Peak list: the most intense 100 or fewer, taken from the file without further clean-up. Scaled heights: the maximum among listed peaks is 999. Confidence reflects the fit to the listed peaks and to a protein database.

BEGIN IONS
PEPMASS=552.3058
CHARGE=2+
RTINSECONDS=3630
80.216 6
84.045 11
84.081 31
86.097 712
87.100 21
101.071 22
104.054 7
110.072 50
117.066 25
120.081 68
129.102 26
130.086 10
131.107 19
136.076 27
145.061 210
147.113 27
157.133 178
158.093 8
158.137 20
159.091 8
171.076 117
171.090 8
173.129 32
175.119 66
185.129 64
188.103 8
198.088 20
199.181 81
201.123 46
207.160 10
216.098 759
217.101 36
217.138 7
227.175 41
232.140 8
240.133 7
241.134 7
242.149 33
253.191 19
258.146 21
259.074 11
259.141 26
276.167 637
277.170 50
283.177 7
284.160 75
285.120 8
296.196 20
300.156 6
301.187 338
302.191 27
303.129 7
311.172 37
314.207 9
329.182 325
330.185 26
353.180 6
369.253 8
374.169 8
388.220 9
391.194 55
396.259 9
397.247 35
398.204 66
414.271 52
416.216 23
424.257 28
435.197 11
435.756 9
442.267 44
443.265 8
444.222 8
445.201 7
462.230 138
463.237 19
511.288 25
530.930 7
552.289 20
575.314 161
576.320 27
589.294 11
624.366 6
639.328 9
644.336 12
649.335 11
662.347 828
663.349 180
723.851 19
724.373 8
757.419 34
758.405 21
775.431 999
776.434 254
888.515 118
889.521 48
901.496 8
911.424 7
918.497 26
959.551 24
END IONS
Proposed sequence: VTQISIADTR
Assignment confidence: 50%
Runners-up: VTQISIDATR (confidence 20%)
Two adjacent residues could be the other way round.
Measured neutral mass: 1102.597 Da
Ions assigned, taking the likeliest candidate: [(84.05, "Q-NH3 immonium"), (86.10, "L/I immonium"), (87.10, "L/I immonium isotope"), (101.07, "Q immonium"), (157.13, "int. IA-CO"), (158.09, "y1-NH3"), (158.14, "int. IA-CO isotope"), (173.13, "a2"), (175.12, "y1"), (185.13, "int. IA"), (201.12, "b2"), (242.15, "int. QI"), (259.14, "y2-NH3"), (276.17, "y2"), (277.17, "y2 isotope"), (296.20, "int. ISI-H2O"), (300.16, "int. IAD"), (301.19, "a3"), (302.19, "a3 isotope"), (311.17, "b3-H2O"), (314.21, "int. ISI"), (329.18, "b3"), (330.19, "b3 isotope"), (374.17, "y3-NH3"), (388.22, "y7²⁺"), (391.19, "y3"), (414.27, "a4"), (424.26, "b4-H2O"), (442.27, "b4"), (444.22, "y4-H2O"), (445.20, "y4-NH3"), (462.23, "y4"), (463.24, "y4 isotope"), (511.29, "b5-H2O"), (575.31, "y5"), (576.32, "y5 isotope"), (624.37, "b6-H2O"), (644.34, "y6-H2O"), (662.35, "y6"), (663.35, "y6 isotope"), (757.42, "y7-H2O"), (758.41, "y7-NH3"), (775.43, "y7"), (776.43, "y7 isotope")]

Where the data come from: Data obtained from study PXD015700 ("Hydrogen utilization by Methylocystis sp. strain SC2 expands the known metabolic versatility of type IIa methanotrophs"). The material is from Methylocystis hydrogenophila. Experimental condition: strain: SC2; material: cells. Protein cleavage by trypsin. MS used: Q Exactive.